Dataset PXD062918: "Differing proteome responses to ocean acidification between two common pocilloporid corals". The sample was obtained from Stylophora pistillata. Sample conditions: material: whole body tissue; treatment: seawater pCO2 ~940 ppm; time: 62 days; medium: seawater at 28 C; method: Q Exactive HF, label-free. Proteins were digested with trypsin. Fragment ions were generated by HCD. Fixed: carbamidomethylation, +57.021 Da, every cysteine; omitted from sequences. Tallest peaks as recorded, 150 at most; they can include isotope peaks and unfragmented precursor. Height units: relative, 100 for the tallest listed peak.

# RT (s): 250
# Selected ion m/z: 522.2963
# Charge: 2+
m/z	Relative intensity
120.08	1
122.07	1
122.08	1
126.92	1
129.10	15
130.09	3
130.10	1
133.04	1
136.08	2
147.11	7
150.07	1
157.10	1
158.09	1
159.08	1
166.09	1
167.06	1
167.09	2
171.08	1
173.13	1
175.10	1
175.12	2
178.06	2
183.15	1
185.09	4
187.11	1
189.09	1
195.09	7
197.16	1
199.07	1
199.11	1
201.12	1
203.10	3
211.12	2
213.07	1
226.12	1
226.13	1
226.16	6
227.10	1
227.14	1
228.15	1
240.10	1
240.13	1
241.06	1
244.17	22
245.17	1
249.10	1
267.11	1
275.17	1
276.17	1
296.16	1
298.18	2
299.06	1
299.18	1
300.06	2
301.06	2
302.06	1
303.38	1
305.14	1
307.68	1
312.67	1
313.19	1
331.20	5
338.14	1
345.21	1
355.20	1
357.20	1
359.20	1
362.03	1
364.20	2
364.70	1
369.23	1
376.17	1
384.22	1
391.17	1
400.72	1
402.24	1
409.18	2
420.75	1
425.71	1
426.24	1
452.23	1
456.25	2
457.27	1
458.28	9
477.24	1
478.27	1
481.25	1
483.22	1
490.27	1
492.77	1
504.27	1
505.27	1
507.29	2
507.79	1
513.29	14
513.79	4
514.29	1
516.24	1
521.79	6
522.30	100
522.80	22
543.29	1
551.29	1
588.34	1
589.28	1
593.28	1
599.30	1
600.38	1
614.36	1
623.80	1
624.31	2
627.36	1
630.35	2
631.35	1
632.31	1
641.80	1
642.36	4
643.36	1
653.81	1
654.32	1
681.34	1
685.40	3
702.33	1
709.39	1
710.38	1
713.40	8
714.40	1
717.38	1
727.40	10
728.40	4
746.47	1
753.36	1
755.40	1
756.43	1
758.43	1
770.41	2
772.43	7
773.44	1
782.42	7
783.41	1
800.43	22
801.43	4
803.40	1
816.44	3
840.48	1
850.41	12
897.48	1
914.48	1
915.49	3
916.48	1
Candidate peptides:
1. ARVESVASPK (almost certain)
Chemical formula: C44H78N14O15
Precursor mass error: +0.9 ppm
Matched intensity: 69%
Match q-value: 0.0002
Protein: Staphylococcal nuclease domain-containing protein 1 (AWC38_SpisGene4978, A0A2B4SLK2)
Protein positions: 738-747
Species: Stylophora pistillata
Measured neutral mass: 1042.578 Da
Residues whose order the peaks leave open: A1-R2
Peak identities: {"129.10": "y1-H2O", "130.09": "y1-NH3", "130.10": "y1-H2O M+1", "147.11": "y1", "157.10": "internal-SP-CO", "159.08": "internal-AS", "185.09": "internal-SP", "187.11": "internal-SV", "211.12": "b2-NH3", "226.16": "y2-H2O", "227.14": "y2-NH3", "228.15": "b2", "244.17": "y2", "245.17": "y2 M+1", "312.67": "b6-H2O²⁺", "313.19": "y3-H2O", "331.20": "y3", "355.20": "internal-VASP", "357.20": "b7²⁺", "384.22": "y4-H2O", "400.72": "b8²⁺", "402.24": "y4", "456.25": "b4", "478.27": "y9-NH3²⁺", "513.29": "precursor-H2O²⁺", "513.79": "precursor-H2O²⁺ M+1", "522.30": "precursor²⁺", "522.80": "precursor²⁺ M+1", "543.29": "b5", "588.34": "y6", "614.36": "a6", "642.36": "b6", "643.36": "b6 M+1", "685.40": "a7", "713.40": "b7", "714.40": "b7 M+1", "717.38": "y7", "772.43": "a8", "773.44": "a8 M+1", "782.42": "b8-H2O", "783.41": "b8-H2O M+1", "800.43": "b8", "801.43": "b8 M+1", "816.44": "y8", "897.48": "b9"}